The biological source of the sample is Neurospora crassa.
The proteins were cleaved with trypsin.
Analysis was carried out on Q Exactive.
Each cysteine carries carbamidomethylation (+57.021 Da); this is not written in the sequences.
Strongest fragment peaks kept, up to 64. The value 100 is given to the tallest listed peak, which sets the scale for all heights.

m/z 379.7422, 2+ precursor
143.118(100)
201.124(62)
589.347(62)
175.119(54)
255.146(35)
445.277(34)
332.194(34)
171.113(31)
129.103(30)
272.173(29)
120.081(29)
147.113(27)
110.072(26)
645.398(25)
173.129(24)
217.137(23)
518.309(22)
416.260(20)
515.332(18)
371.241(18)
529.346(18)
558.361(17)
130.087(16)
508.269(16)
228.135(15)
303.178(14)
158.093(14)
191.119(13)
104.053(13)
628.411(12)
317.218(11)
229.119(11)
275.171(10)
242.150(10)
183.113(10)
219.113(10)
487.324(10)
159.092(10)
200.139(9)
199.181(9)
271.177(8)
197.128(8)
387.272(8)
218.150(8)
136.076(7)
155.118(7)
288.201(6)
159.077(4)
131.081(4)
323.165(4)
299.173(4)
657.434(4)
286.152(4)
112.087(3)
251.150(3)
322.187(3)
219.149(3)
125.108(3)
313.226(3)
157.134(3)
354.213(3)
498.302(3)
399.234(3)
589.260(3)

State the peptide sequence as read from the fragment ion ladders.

Neutral mass 757.470 Da (precursor m/z 379.7422, 2+).

y series, C-terminal end first, starting from the mass of water plus a proton (19.018):
y1 147.113: +128.095 = K
y2 218.150: +71.037 = A
y3 275.171: +57.021 = G
y4 332.194: +57.023 = G
y5 445.277: +113.083 = L/I
y6 558.361: +113.084 = L/I
y7 645.398: +87.037 = S
From the last y ion to the whole peptide (MH+): 113.08 = L/I

Peptide match LSILGGAK; calc. mass 757.470 Da. Note that the steps do not separate L from I.

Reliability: confident
Identified fragments: 129.103 y(1)-H2O | 130.087 y(1)-NH3 | 147.113 y(1) | 173.129 a(2) | 183.113 b(2)-H2O | 200.139 y(2)-H2O | 201.124 b(2) | 218.150 y(2) | 228.135 internal-LGG | 275.171 y(3) | 299.173 internal-LGGA | 332.194 y(4) | 445.277 y(5) | 558.361 y(6) | 645.398 y(7)